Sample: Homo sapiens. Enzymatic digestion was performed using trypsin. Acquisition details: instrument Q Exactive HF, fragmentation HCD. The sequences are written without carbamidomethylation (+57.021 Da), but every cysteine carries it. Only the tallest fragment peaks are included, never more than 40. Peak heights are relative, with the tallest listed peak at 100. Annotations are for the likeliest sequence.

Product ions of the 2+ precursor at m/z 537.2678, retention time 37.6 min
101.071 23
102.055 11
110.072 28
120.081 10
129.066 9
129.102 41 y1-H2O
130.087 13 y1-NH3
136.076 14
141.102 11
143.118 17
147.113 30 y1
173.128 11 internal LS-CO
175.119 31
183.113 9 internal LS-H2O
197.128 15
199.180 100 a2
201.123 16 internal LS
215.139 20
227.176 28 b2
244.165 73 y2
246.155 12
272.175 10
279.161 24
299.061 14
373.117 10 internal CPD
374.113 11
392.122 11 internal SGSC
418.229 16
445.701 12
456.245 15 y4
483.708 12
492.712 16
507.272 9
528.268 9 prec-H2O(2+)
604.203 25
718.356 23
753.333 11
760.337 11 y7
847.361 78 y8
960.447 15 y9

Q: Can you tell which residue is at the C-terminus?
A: K, lysine.

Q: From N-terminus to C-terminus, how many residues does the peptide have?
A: Length: 10 residues.

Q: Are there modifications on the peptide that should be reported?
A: No, none.

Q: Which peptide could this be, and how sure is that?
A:
* ILSGSCPDPK (0.99)

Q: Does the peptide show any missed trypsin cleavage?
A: Zero missed sites.

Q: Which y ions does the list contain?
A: y1, y2, y4, y7, y8 and y9.

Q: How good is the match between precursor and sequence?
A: m/z (calc) = 537.2684; error = -1.2 ppm.

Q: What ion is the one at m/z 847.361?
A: The peak at m/z 847.361 is assigned to y8, which represents the last 8 residues (SGSCPDPK), charge 1+.